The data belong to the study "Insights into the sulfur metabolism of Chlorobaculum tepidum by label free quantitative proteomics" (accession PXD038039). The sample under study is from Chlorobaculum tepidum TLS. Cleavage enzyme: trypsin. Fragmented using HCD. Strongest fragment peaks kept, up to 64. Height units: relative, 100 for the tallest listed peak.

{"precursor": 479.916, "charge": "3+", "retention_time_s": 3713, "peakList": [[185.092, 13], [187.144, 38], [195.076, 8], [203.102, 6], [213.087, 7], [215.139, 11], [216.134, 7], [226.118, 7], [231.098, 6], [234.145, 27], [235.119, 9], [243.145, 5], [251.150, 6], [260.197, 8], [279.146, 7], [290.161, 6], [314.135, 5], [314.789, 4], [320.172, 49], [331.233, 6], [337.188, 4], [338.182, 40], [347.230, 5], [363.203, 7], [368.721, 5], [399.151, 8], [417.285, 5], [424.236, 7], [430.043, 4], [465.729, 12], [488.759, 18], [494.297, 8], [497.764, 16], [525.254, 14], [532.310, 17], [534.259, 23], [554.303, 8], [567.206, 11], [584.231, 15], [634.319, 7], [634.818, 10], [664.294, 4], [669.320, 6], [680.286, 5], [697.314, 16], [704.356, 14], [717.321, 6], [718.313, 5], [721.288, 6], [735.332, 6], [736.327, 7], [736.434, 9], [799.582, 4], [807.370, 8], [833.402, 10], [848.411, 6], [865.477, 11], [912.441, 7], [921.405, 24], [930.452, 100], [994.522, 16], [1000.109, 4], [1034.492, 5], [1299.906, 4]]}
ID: AVSIHPEGDANISK (secure)
Mods: none; Chemical formula: C61H100N18O22; Monoisotopic mass: 1436.7260 Da; Backbone bonds with an ion: 8 of 13; Measured neutral mass: 1436.726 Da
Peak labels:
  216.13 y2-H2O
  234.15 y2
  320.17 int. SIH-H2O
  338.18 int. SIH
  347.23 y3
  399.15 int. PEGD
  465.73 y9++
  525.25 y10-H2O++
  532.31 y5
  534.26 y10++
  584.23 int. PEGDAN
  634.32 y12++
  634.82 y12++ isotope
  704.36 y7
  833.40 y8
  912.44 y9-H2O
  930.45 y9
Apparently also in the isolation window: ETTIEENKYAIK, 3+, precursor 480.25. Ions: b2 231.10, y2 260.20, y3 331.23, y4 494.30, y6 736.43, y7 865.48, y8 994.52